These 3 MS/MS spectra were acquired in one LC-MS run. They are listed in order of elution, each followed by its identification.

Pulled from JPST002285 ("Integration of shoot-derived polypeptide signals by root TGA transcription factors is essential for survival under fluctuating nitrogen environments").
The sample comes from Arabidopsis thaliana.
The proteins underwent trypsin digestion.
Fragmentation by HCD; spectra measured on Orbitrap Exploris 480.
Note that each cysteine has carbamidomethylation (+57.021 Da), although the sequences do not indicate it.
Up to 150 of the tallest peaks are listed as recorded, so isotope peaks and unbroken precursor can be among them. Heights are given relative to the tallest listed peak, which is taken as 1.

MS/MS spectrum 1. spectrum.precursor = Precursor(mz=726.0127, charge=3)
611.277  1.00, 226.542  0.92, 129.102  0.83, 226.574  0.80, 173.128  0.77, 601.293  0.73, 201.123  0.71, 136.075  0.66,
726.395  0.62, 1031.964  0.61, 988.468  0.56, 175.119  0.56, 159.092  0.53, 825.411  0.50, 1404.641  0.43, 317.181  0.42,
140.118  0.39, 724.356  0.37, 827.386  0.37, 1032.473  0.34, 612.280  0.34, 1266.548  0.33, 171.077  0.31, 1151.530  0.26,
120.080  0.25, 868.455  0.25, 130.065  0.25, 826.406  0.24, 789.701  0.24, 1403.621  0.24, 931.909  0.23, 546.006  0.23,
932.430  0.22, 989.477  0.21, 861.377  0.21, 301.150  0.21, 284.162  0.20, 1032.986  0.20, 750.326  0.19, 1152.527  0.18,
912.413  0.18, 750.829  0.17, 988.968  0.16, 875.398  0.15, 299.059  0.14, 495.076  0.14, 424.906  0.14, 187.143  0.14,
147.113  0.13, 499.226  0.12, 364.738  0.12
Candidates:
  ISLDDTKHDYYTIGTYDR (99%)
Elemental formula: C96H142N24O34; Share of listed intensity explained: 43%; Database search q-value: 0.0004
Assigned peaks: 136.075: immonium Y, 173.128: a2+, 175.119: y1+, 201.123: b2+, 611.277: y5+, 612.280: y5+ M+1, 724.356: y6+, 825.411: y7+, 931.909: y15++, 988.468: y8+, 989.477: y8+ M+1, 1031.964: y17++, 1032.473: y17++ M+1, 1151.530: y9+, 1152.527: y9+ M+1, 1266.548: y10+, 1403.621: y11+

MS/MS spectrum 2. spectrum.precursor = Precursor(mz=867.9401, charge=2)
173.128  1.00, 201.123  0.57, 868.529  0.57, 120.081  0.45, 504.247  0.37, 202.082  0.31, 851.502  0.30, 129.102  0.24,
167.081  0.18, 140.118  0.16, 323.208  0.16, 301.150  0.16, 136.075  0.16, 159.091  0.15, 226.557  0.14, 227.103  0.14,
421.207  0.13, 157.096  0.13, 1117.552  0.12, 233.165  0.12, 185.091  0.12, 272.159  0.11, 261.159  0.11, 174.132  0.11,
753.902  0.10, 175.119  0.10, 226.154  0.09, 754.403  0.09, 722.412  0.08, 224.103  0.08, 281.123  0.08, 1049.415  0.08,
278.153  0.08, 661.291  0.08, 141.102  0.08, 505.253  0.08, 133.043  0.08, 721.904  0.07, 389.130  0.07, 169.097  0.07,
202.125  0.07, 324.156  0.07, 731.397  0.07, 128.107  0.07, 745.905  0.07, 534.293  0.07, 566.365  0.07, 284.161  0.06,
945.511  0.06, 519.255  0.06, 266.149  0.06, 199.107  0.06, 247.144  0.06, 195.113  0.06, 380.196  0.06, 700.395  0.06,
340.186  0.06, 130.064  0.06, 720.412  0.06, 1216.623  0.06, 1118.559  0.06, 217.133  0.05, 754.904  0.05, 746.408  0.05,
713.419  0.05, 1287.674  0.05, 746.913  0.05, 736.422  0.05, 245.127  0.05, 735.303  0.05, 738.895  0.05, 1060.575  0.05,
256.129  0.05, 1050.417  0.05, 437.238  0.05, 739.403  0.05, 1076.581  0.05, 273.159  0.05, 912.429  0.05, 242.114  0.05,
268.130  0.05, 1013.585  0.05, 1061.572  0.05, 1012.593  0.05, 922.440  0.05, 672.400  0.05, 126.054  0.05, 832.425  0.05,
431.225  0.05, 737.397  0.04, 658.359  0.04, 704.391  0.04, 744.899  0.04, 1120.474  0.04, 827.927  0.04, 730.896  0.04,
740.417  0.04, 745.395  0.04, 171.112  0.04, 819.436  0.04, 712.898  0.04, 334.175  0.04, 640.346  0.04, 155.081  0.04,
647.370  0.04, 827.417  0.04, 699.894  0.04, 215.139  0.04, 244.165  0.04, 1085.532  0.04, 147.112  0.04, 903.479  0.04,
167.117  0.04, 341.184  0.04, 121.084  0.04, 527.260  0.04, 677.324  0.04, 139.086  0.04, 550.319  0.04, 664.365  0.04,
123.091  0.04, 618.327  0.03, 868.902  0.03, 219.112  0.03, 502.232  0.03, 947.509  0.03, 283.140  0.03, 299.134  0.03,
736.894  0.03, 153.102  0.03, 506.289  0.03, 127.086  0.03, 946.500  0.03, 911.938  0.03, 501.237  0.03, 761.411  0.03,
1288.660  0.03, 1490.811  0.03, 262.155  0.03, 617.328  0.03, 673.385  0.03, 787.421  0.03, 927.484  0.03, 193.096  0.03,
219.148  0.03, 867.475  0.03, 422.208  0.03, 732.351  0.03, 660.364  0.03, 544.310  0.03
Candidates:
  SNVFAVGDITNIPEMK (99%)
Elemental formula: C76H123N19O25S; Share of listed intensity explained: 19%; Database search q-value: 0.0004
Assigned peaks: 120.081: immonium F, 121.084: immonium F M+1, 129.102: y1-H2O+, 147.112: y1+, 202.082: b2+, 273.159: a3+, 278.153: y2+, 283.140: b3-H2O+, 301.150: b3+, 502.232: b5-NH3+, 504.247: y4+, 505.253: y4+ M+1, 519.255: b5+, 617.328: y5+, 618.327: b6+, 832.425: y7+, 945.511: y8+, 1117.552: y10+, 1118.559: y10+ M+1, 1216.623: y11+

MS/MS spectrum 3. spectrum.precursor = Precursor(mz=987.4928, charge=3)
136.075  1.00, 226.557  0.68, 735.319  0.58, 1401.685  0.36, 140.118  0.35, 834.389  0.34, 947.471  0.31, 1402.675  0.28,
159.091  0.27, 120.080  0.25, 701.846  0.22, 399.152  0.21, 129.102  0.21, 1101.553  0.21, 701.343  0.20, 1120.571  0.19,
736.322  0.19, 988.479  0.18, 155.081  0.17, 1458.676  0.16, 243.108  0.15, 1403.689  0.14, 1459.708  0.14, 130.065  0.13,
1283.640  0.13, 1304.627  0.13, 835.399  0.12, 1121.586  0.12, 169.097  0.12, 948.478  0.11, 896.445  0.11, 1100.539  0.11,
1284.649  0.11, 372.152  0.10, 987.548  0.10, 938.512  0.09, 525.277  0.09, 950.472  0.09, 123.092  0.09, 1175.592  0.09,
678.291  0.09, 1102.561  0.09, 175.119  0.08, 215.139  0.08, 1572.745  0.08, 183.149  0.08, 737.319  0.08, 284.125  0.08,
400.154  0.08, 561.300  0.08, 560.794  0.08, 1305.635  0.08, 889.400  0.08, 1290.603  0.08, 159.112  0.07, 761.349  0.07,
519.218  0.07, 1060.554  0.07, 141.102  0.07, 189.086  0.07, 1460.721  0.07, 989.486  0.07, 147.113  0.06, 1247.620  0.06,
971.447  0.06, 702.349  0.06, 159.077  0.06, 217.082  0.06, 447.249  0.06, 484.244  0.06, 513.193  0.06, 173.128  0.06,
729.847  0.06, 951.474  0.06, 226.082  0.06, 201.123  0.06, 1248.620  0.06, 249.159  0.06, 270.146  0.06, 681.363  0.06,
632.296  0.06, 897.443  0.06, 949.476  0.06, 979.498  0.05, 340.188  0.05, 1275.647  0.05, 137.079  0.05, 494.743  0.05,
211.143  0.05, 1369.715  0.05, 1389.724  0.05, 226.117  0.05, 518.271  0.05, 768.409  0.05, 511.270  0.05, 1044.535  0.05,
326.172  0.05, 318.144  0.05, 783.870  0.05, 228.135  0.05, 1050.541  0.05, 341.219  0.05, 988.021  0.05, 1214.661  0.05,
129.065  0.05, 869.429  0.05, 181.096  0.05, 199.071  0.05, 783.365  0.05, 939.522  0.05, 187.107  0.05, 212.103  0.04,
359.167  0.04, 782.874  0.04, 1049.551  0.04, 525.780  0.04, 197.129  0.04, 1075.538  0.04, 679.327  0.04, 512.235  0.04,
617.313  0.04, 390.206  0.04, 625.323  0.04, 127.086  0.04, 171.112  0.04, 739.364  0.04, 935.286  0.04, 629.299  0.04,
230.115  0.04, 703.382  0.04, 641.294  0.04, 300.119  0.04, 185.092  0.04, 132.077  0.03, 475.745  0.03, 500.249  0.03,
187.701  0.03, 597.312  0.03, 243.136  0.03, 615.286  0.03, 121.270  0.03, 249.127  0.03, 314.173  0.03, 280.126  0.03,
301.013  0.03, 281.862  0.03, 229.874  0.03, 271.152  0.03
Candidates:
  NQEFLEQVSSLLNPADDILVGCQSGAR (90%)
Elemental formula: C125H202N36O45S; Share of listed intensity explained: 29%; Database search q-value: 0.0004
Assigned peaks: 120.080: immonium F, 175.119: y1+, 226.082: b2-NH3+, 243.108: b2+, 284.125: int PAD, 341.219: int LLN, 372.152: b3+, 390.206: y4+, 399.152: int PADD, 400.154: int PADD M+1, 500.249: y5-H2O+, 512.235: int PADDI, 518.271: y5+, 519.218: b4+, 615.286: b5-NH3+, 632.296: b5+, 678.291: y6+, 729.847: y14++, 735.319: y7+, 736.322: y7+ M+1, 761.349: b6+, 834.389: y8+, 835.399: y8+ M+1, 889.400: b7+, 947.471: y9+, 948.478: y9+ M+1, 949.476: y9+ M+2, 971.447: b8-NH3+, 1060.554: y10+, 1100.539: y21++, 1175.592: y11+, 1247.620: a11+, 1248.620: a11+ M+1, 1275.647: b11+, 1290.603: y12+, 1458.676: y14+, 1572.745: y15+